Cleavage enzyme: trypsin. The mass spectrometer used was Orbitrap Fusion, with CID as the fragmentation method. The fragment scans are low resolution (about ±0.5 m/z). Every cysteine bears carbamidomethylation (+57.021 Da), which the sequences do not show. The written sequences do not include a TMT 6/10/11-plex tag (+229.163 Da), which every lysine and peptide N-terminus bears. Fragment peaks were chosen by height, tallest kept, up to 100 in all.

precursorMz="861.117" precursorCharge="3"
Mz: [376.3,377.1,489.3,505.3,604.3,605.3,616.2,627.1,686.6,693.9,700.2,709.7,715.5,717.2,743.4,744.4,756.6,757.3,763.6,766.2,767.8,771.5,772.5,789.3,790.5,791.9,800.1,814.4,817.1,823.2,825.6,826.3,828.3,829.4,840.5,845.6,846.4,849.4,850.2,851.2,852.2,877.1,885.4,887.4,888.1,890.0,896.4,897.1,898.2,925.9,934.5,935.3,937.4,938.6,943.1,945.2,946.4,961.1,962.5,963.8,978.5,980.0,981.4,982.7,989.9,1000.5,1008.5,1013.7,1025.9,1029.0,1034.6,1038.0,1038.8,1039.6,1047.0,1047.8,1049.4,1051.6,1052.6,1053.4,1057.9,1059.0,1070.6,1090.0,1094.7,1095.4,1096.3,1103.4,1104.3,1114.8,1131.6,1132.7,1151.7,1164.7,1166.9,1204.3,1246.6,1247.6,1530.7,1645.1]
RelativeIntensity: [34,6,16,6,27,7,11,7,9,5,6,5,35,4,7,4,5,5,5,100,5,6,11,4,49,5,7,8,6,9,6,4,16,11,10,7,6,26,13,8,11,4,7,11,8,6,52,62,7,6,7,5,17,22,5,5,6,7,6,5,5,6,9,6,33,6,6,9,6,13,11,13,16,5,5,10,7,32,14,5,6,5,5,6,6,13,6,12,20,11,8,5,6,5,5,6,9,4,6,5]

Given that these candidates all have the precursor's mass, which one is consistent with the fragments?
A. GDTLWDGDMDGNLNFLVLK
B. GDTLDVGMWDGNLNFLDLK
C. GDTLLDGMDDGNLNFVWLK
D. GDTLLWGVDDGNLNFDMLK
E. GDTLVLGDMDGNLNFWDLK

Answer: E
Matched b and y ions by option: 7 for A, 10 for B, 5 for C, 4 for D and 21 for E.

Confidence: 0.99
Fragment annotation:
b13^2+	766.2
b15^2+	896.4
y4	790.5
b5	715.5
y1	376.3
b16^2+	989.9
y6	1051.6
y3	604.3
y12^2+	849.4
y5	937.4
y2	489.3
b6	828.3
y6 isotope	1052.6
b17-18^2+	1038.0
b18^2+	1103.4
y4-18	772.5
y6-17	1034.6
b4	616.2
b15-18^2+	887.4
b10	1246.6
b14^2+	823.2
b9	1131.6
b7	885.4
y3 isotope	605.3
b13	1530.7
b8	1000.5
y1 isotope	377.1
y7	1164.7
b17^2+	1047.0
b9 isotope	1132.7
b10 isotope	1247.6